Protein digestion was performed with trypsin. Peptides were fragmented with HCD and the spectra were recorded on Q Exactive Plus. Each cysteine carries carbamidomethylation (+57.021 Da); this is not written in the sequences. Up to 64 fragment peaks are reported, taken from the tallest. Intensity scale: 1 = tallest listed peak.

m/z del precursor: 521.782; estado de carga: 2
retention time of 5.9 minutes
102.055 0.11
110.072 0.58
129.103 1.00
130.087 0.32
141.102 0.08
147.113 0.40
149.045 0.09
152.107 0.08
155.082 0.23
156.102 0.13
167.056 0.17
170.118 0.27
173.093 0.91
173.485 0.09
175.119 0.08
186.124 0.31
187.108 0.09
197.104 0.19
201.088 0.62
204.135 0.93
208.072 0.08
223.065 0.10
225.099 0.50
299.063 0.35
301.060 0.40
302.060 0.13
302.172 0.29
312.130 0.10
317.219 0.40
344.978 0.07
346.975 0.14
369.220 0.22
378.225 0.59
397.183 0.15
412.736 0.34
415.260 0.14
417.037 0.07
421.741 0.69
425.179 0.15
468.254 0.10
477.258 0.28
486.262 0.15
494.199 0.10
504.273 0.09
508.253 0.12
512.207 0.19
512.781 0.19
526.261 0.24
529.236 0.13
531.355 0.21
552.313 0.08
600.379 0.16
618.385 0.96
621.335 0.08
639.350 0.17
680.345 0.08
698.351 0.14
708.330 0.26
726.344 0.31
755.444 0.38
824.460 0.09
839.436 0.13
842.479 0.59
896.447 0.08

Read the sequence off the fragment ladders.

In neutral form, the 2+ precursor at m/z 521.782 has a mass of 1041.549 Da.

y series, read from the C-terminus, starting from water plus a proton (19.018):
y1 147.113: +128.095 = K
y2 204.135: +57.022 = G
y3 317.219: +113.084 = L/I
y? 531.355: +214.136 = maybe L/I + T; order not shown
y? 618.385: +87.030 = S
y? 755.444: +137.059 = H
y? 842.479: +87.035 = S
Delta mass, final y ion to intact peptide (MH+): 200.08 = maybe A + E; order not shown

From a start of one proton (1.007), the b ions read from the N-terminal end:
b2 201.088: +200.081 = maybe A + E; order not shown
b4 425.179: +224.091 = maybe H + S; order not shown
b5 512.207: +87.028 = S
b? 726.344: +214.137 = maybe L/I + T; order not shown
b? 839.436: +113.092 = L/I
b? 896.447: +57.011 = G
How far from the last b ion to MH+ minus water? 128.10 = K

These singly charged ions give only part of the sequence: {200.081}SHS{214.137}LGK. Each L may be isoleucine.

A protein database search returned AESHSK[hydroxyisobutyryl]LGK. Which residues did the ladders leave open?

AE weighs 200.080, for the gap of 200.081.
K[hydroxyisobutyryl] weighs 214.132, for the gap of 214.137.
The whole peptide comes to 1041.545 Da, against 1041.549 measured.

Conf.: 90%
Peak identities: 102.055 imm E, 110.072 imm H, 129.103 y1-H2O, 130.087 y1-NH3, 147.113 y1, 173.093 a2, 186.124 y2-H2O, 187.108 y2-NH3, 197.104 SH-CO internal, 201.088 b2, 204.135 y2, 225.099 SH internal, 302.172 SK[hydroxyisobutyryl] internal, 312.130 SHS internal, 317.219 y3, 369.220 y6-H2O++, 378.225 y6++, 397.183 a4, 412.736 y7-H2O++, 415.260 SK[hydroxyisobutyryl]L internal, 421.741 y7++, 425.179 b4, 477.258 y8-H2O++, 486.262 y8++, 494.199 b5-H2O, 512.207 b5, 512.781 p-H2O++, 526.261 SHSK[hydroxyisobutyryl] internal, 531.355 y4, 552.313 HSK[hydroxyisobutyryl]L internal, 600.379 y5-H2O, 618.385 y5, 698.351 a6, 708.330 b6-H2O, 726.344 b6, 755.444 y6, 824.460 y7-H2O, 839.436 b7, 842.479 y7, 896.447 b8